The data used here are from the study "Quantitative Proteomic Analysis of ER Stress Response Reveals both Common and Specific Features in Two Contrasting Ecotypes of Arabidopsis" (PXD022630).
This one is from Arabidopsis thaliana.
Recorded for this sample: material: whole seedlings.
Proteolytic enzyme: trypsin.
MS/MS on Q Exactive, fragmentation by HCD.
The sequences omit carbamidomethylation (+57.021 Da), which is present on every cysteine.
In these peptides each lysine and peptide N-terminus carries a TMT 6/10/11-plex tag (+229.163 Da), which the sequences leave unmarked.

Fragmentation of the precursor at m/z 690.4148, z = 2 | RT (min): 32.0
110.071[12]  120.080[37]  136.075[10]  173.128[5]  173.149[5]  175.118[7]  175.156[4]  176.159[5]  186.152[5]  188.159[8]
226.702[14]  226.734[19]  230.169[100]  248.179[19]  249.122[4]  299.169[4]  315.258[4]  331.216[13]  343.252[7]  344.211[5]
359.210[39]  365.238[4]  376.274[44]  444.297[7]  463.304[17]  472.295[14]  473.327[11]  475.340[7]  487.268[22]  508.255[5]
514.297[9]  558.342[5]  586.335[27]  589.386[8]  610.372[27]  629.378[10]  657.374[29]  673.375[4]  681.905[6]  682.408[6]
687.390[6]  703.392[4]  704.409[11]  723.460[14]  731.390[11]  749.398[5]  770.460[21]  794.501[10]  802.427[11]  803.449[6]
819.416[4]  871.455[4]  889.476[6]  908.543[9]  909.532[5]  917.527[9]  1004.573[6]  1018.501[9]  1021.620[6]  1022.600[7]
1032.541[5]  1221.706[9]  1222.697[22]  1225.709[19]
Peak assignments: 376.274 [y1], 463.304 [y2], 610.372 [y3], 723.460 [y4], 794.501 [y5], 908.543 [y6], 1021.620 [y7], 359.210 [b1], 472.295 [b2], 586.335 [b3], 657.374 [b4], 770.460 [b5], 917.527 [b6], 1004.573 [b7], 331.216 [a1], 444.297 [a2], 558.342 [a3], 629.378 [a4], 681.905 [precursor-NH3++], 299.169 [internal-LNA], 120.080 [imm. F], 230.169 [intact tag], 682.408 [precursor-NH3++ isotope], 909.532 [y6 isotope]
Candidates:
1. ELNAIFSK (99%)
Precursor error: -5.5 ppm
Share of listed intensity explained: 57%
Bond coverage: 7 of 7
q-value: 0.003
Measured neutral mass: 1378.815 Da
Residues whose order the peaks leave open: none